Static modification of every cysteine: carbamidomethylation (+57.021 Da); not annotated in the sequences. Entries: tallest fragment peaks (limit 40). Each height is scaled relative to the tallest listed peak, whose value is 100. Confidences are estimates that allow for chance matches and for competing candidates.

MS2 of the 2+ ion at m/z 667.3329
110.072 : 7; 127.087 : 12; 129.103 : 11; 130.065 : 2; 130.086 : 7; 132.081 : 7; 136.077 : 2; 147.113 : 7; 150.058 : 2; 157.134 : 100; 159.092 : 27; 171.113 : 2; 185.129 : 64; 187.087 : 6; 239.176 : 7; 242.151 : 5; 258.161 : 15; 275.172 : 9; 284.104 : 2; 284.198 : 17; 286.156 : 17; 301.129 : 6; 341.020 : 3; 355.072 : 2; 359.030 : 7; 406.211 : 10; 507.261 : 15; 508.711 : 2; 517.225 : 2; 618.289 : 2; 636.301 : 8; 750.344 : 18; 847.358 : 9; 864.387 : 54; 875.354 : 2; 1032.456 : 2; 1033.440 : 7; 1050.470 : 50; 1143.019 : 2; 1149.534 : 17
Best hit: AIVWNNETMGAK [very strong]
Precursor mass error: +1.2 ppm
Backbone bonds with an ion: 9 of 11
From protein: Elongation factor G (fusA, P56002)
Fragment matches: [(129.103, "y(1)-H2O"), (130.086, "y(1)-NH3"), (147.113, "y(1)"), (157.134, "a(2)"), (159.092, "Imm-W"), (185.129, "b(2)"), (258.161, "int VW-CO"), (275.172, "y(3)"), (284.198, "b(3)"), (286.156, "int VW"), (301.129, "int WN"), (406.211, "y(4)"), (507.261, "y(5)"), (517.225, "y(9)-NH3^2"), (618.289, "y(6)-H2O"), (636.301, "y(6)"), (750.344, "y(7)"), (847.358, "y(8)-NH3"), (864.387, "y(8)"), (1032.456, "y(9)-H2O"), (1033.440, "y(9)-NH3"), (1050.470, "y(9)"), (1149.534, "y(10)")]

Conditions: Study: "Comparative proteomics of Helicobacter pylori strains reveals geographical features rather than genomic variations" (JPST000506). The sample: organism: Helicobacter pylori. Proteolysis was carried out with trypsin.